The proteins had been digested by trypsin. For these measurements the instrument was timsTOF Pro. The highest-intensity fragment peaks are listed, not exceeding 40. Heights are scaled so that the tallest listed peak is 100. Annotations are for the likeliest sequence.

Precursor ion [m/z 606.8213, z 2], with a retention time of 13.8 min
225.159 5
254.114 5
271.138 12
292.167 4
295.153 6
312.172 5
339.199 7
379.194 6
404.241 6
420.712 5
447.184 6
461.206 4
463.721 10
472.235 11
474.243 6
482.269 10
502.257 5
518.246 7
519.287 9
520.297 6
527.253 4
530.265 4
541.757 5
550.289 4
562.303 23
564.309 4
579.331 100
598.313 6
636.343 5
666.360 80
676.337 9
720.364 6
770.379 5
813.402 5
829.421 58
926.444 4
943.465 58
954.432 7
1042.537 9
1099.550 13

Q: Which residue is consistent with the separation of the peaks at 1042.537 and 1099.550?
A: Measured gap 57.013 versus residue mass 57.021: a match to glycine (G).

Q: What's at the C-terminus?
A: R, that is, arginine.

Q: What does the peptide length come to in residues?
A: Residue count: 11.

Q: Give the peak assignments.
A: {"312.17": "y2+", "579.33": "y5+", "666.36": "y6+", "829.42": "y7+", "943.47": "y8+", "472.24": "y8++", "1042.54": "y9+", "1099.55": "y10+", "295.15": "y2-NH3+", "562.30": "y5-NH3+", "926.44": "y8-NH3+", "463.72": "y8-NH3++", "598.31": "p-NH3++", "271.14": "int. GVN"}

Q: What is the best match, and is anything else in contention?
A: LGVNYSPAVHR, probability 99%

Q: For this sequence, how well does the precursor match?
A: m/z (calc) = 606.8278; error = -10.8 ppm.

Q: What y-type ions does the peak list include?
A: y2, y5, y6, y7, y8, y9 and y10.

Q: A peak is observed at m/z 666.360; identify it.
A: m/z 666.360 is y6+: the last 6 residues (SPAVHR), charge 1+.

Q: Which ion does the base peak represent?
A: For m/z 579.331, the assignment is y5+: the last 5 residues (PAVHR), charge 1+.